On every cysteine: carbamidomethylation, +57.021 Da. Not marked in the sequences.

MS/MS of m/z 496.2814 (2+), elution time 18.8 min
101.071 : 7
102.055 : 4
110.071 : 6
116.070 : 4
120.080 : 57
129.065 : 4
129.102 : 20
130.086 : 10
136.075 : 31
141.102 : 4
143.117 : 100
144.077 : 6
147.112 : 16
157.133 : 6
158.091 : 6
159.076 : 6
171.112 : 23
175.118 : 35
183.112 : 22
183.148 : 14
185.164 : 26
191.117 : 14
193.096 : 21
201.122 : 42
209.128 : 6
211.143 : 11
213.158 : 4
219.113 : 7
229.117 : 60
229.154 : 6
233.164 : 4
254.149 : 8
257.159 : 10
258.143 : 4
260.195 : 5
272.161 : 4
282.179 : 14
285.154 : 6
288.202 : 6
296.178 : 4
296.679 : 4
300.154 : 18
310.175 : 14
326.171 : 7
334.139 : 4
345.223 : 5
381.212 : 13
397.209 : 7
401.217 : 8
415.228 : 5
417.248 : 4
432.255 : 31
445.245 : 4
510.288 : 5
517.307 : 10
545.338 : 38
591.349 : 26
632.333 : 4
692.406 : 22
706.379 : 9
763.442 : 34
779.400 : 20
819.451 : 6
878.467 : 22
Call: LDAFLSAVR
Match confidence: almost certain, 99%
Elemental formula: C45H74N12O13
Intensity explained: 57%
Bonds covered: 7 of 8
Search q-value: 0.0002
Measured neutral mass: 990.548 Da
Order taken from the database: A7-V8
What each peak is: 120.08 [immonium F] | 143.12 [int. AV-CO] | 158.09 [y1-NH3] | 159.08 [int. SA] | 171.11 [int. AV] | 175.12 [y1] | 191.12 [int. AF-CO] | 201.12 [a2] | 219.11 [int. AF] | 229.12 [b2] | 257.16 [y2-NH3] | 258.14 [int. SAV] | 272.16 [a3] | 300.15 [b3] | 334.14 [int. DAF] | 345.22 [y3] | 415.23 [y4-NH3] | 432.26 [y4] | 545.34 [y5] | 692.41 [y6] | 763.44 [y7] | 878.47 [y8]

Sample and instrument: Proteins were cut into peptides with trypsin. The instrument was Q Exactive HF, and the fragmentation method was HCD.